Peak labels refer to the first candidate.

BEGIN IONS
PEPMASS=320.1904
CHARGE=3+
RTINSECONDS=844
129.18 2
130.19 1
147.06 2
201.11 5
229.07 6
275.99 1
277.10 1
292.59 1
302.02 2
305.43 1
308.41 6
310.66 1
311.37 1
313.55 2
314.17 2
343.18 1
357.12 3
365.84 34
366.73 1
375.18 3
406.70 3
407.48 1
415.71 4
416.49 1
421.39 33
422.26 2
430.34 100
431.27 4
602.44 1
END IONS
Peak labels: y1-H2O at 129.18, a2 at 201.11, b2 at 229.07, y6++ at 365.84, y3 at 375.18, b7++ at 406.70, y7-H2O++ at 421.39, y7++ at 430.34
Ranking: {"VENIKVEK": "99%"}
Formula: C42H75N11O14
Calculated mass: 957.5495 Da
Explained intensity: 82%
Cleavages seen: 4 of 7
Protein: Integration host factor subunit alpha (ihfA, Q9KSN4)
Protein positions: 91-98
Protein's organism: Vibrio cholerae
Measured neutral mass: 957.549 Da
Order not fixed by the main ion series: N3-K5, V6-E7

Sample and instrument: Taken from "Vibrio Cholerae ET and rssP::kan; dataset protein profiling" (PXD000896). Biological source: Vibrio cholerae. Conditions of this sample: strain: N16961 (El Tor O1); material: culture supernatant; genotype: wild type; medium: LB broth; fraction: gel segment 10. The proteins were cleaved with trypsin. Instrument for these spectra: LTQ Orbitrap Velos. Fragment m/z values are accurate only to about 0.5.